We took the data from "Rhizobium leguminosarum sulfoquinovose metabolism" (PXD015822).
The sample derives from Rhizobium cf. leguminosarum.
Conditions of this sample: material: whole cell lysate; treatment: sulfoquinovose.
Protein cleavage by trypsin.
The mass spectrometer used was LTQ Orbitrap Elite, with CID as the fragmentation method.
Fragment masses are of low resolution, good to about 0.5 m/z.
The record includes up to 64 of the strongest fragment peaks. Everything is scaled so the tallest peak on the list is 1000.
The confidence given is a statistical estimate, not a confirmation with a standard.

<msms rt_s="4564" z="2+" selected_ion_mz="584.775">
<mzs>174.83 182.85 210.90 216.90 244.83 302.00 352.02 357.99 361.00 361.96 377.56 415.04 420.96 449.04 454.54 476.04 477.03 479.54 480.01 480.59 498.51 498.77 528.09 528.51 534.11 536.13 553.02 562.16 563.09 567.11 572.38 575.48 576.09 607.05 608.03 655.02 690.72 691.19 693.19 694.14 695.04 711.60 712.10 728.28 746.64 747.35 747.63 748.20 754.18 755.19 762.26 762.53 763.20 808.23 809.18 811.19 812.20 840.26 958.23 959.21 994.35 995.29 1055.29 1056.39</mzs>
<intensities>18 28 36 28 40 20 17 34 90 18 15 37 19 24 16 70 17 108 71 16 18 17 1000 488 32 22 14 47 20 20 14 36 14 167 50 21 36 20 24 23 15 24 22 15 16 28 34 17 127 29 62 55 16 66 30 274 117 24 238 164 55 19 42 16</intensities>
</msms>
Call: LPFGFMDADR - 99%
Molecular formula: C53H77N13O15S
Calculated mass: 1167.5383 Da
Cleavages seen: 8 of 9
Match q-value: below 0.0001
Identified fragments:
210.90 b2
357.99 b3
361.00 y3
361.96 y3 isotope
415.04 b4
476.04 y4
477.03 y4 isotope
479.54 y8^2
528.09 y9^2
534.11 a5
562.16 b5
563.09 b5 isotope
607.05 y5
608.03 y5 isotope
693.19 b6
754.18 y6
755.19 y6 isotope
808.23 b7
809.18 b7 isotope
811.19 y7
812.20 y7 isotope
958.23 y8
959.21 y8 isotope
994.35 b9
995.29 b9 isotope
1055.29 y9
1056.39 y9 isotope